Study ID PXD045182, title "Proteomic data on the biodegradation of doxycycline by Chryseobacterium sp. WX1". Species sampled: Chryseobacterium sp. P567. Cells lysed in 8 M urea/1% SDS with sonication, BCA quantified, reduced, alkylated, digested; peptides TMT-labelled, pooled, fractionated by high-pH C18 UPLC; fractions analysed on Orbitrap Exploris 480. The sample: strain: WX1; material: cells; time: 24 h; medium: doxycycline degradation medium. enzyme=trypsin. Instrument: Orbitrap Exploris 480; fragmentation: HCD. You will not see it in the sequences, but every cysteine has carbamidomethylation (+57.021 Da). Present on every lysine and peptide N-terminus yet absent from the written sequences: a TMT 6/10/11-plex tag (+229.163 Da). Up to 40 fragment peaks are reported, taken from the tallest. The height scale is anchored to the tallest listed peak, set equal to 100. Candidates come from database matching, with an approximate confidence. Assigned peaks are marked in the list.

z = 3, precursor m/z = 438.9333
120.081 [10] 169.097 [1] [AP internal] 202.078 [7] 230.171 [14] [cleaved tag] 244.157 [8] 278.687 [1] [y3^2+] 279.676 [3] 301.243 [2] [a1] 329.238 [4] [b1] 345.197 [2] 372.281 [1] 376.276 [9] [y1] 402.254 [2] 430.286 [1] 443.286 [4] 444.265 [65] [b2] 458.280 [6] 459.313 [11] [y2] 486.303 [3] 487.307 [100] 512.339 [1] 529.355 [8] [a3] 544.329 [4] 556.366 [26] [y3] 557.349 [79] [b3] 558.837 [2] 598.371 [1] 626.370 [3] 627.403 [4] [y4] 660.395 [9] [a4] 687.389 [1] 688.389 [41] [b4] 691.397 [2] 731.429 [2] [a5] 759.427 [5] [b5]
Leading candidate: VDLMAPT(-h2o)K
Confidence in the match: very likely
Also possible: nothing close
Mods: dehydration on T7
Elemental formula: C54[13C]8H105N11[15N]2O15S
Calculated mass: 1313.7783 Da
Precursor mass error: -0.2 ppm
Share of listed intensity explained: 64%
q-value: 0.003
Order not fixed by the main ion series: none